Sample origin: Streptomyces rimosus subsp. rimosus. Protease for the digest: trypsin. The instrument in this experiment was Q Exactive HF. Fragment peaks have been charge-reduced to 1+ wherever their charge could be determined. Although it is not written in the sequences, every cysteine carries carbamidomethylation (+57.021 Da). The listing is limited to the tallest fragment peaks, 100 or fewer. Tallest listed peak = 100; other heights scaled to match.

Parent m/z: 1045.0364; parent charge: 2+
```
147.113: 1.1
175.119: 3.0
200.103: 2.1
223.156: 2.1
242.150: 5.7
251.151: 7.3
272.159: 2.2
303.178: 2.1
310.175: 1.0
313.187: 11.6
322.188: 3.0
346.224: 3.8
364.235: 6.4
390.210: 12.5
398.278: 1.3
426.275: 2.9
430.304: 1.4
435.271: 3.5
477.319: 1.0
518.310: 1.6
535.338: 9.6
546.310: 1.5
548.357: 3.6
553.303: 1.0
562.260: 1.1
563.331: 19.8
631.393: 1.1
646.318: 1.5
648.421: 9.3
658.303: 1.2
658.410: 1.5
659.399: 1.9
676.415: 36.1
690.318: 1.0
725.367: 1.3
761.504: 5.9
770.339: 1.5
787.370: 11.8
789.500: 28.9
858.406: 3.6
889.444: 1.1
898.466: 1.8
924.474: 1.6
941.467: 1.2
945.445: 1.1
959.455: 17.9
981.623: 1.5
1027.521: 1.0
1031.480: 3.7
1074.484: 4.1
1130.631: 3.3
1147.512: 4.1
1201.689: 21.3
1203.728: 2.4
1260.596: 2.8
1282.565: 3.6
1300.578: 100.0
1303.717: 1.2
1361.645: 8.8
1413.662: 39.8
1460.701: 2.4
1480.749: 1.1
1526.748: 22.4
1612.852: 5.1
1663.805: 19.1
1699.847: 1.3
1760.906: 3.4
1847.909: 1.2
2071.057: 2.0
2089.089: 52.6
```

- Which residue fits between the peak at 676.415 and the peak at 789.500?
  The difference is 113.085, which corresponds to leucine or isoleucine (L/I), residue mass 113.084.

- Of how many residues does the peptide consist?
  Number of residues: 21.

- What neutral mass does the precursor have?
  The m/z less the proton mass (1.00728), all multiplied by 2, is 2088.058 Da.

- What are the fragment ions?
  y1+ = 175.12, y3+ = 303.18, y4+ = 390.21, y6+ = 562.26, y8+ = 690.32, y9+ = 787.37, y10+ = 858.41, y11+ = 959.46, y12+ = 1074.48, y14+ = 1300.58, y15+ = 1413.66, y16+ = 1526.75, y17+ = 1663.81, y19++ = 924.47, b2+ = 242.15, b3+ = 313.19, b4+ = 426.28, b5+ = 563.33, b6+ = 676.42, b7+ = 789.50, b10+ = 1130.63, y9-NH3+ = 770.34, y14-H2O+ = 1282.57, b6-H2O+ = 658.41, a4+ = 398.28, a5+ = 535.34, a6+ = 648.42, a7+ = 761.50, int QA = 200.10, int LH-CO = 223.16, int LH = 251.15, int ALH = 322.19, int LHL = 364.24, int ALHL = 435.27, int LHLL = 477.32

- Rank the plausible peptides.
  LQALHLLPEDTAPGAGDSAGR, probability 0.99